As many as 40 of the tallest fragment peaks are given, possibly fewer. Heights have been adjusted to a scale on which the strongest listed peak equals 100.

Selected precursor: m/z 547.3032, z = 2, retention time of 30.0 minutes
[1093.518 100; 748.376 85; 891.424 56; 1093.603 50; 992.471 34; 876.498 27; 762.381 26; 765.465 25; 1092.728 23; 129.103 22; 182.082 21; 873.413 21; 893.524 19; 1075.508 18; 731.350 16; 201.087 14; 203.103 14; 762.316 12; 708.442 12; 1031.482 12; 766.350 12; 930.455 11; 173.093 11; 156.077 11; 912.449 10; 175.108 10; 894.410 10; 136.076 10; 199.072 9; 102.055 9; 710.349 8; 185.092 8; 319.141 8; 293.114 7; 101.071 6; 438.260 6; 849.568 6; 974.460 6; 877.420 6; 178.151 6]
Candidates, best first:
1. AEQGPILTKH: 90%
Mods: none
Formula: C48H80N14O15
Theoretical neutral mass: 1092.5928 Da
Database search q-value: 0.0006
Taxon: Homo sapiens
Neutral mass: 1092.592 Da
Fragment annotation:
| m/z | ion |
|---|---|
| 1093.603 | p |
| 876.498 | y8-NH3 |
| 765.465 | y7 |
| 893.524 | y8 |
| 201.087 | b2 |
| 708.442 | y6 |
| 173.093 | a2 |
| 156.077 | y1 |
| 102.055 | imm. E |
| 101.071 | imm. Q |
| 438.260 | y8-H2O^2 |

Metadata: Taxon: Homo sapiens. Data were acquired on peptides that had not been treated with a protease. Instrument of acquisition: Orbitrap Fusion Lumos.